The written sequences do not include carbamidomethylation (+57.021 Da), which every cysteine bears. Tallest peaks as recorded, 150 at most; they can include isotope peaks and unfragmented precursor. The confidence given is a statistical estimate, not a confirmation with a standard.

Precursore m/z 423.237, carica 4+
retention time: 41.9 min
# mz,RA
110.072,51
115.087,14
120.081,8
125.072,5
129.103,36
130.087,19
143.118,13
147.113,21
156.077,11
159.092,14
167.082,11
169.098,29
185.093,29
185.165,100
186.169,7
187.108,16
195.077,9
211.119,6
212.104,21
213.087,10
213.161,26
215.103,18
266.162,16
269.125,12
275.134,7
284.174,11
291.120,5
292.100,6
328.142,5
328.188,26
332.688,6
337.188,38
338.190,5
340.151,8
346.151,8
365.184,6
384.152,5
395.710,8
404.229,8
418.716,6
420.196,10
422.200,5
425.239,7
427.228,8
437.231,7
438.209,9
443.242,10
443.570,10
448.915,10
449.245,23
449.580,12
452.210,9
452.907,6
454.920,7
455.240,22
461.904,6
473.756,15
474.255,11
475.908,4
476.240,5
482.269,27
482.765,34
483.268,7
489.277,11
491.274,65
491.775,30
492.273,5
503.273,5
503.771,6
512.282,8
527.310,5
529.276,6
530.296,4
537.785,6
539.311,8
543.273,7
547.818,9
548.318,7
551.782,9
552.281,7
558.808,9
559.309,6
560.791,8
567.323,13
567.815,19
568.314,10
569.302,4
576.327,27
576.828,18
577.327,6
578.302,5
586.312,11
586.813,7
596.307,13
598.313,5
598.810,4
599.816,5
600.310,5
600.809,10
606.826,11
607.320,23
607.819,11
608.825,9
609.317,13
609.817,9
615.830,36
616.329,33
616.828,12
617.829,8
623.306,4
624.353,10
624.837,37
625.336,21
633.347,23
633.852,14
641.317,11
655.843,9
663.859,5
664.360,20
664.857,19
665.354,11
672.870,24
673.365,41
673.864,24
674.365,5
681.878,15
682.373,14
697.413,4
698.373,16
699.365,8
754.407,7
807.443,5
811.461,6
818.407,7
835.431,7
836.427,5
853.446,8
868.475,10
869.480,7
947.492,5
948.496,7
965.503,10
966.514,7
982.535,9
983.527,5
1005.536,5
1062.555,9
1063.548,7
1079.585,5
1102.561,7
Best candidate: IVDPNGLARLWGNHK
Estimated confidence: 0.99
Modified residues: none; Elemental formula: C76H120N24O20; Theoretical neutral mass: 1688.9111 Da; Bonds covered: 11 of 14
Assigned peaks: 110.072 immonium H, 129.103 y1-H2O, 130.087 y1-NH3, 147.113 y1, 159.092 immonium W, 185.093 int(DP-CO), 185.165 a2, 186.169 a2 13C, 187.108 int(VD-CO), 212.104 int(PN), 213.087 int(DP), 213.161 b2, 215.103 int(VD), 266.162 y2-H2O, 269.125 int(PNG), 284.174 y2, 328.188 b3, 384.152 int(DPNG), 425.239 b4, 437.231 y4-H2O, 438.209 y4-NH3, 454.920 y12 3+, 455.240 y4, 482.765 y8-NH3 2+, 483.268 y8-NH3 2+ 13C, 491.274 y8 2+, 491.775 y8 2+ 13C, 492.273 y8 2+ 13C2, 527.310 int(ARLW), 539.311 y9-NH3 2+, 547.818 y9 2+, 548.318 y9 2+ 13C, 567.815 y10-NH3 2+, 568.314 a6, 576.327 y10 2+, 576.828 y10 2+ 13C, 577.327 y10 2+ 13C2, 578.302 b6-H2O, 596.307 b6, 624.837 y11-NH3 2+, 625.336 y11-NH3 2+ 13C, 633.347 y11 2+, 633.852 y11 2+ 13C, 641.317 y5, 673.365 y12-NH3 2+, 673.864 y12-NH3 2+ 13C, 674.365 y12-NH3 2+ 13C2, 681.878 y12 2+, 754.407 y6

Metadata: Species sampled: Homo sapiens. Proteins were proteolysed with trypsin. Fragmentation = HCD.